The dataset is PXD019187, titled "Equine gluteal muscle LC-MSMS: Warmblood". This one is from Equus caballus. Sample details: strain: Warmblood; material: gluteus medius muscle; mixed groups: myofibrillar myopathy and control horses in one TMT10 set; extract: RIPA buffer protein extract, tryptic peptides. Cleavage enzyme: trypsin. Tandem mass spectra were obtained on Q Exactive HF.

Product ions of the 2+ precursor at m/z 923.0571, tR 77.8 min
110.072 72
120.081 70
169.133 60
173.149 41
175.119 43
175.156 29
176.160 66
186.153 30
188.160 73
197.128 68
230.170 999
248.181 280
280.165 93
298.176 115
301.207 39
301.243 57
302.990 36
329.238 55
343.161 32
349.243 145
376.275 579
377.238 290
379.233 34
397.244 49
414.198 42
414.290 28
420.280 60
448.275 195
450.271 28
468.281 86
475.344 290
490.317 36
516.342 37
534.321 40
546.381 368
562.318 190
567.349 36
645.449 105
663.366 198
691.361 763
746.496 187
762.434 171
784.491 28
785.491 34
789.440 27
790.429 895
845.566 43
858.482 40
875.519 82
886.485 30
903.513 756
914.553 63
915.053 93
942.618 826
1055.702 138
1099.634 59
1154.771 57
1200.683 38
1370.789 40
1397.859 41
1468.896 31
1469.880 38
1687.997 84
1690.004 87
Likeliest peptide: (tmt)-FANEVIPVTVAVK(tmt) (confidence 0.99)
Mods: a TMT 6/10/11-plex tag on the N-terminus and a TMT 6/10/11-plex tag on K13
Share of listed intensity explained: 86%
Bond coverage: 12 of 12
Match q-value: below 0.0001
Protein's organism: Equus caballus
Order not fixed by the main ion series: none
Marked peaks: F immonium at 120.081, internal PV-28 at 169.133, internal PV at 197.128, tag ion at 230.170, internal PVT-18 at 280.165, internal PVT at 298.176, internal NEV at 343.161, a1 at 349.243, y1 at 376.275, b1 at 377.238, internal PVTV at 397.244, internal ANEV at 414.198, a2 at 420.280, b2 at 448.275, internal PVTVA at 468.281, y2 at 475.344, a3 at 534.321, y3 at 546.381, b3 at 562.318, internal PVTVAV at 567.349, y4 at 645.449, a4 at 663.366, b4 at 691.361, y5 at 746.496, a5 at 762.434, b5 at 790.429, y6 at 845.566, a6 at 875.519, b6-17 at 886.485, b6 at 903.513, parent-17^2+ at 914.553, parent-17^2+ 13C at 915.053, y7 at 942.618, y8 at 1055.702, b8 at 1099.634, y9 at 1154.771, b9 at 1200.683, b11 at 1370.789, y11 at 1397.859, y12 at 1468.896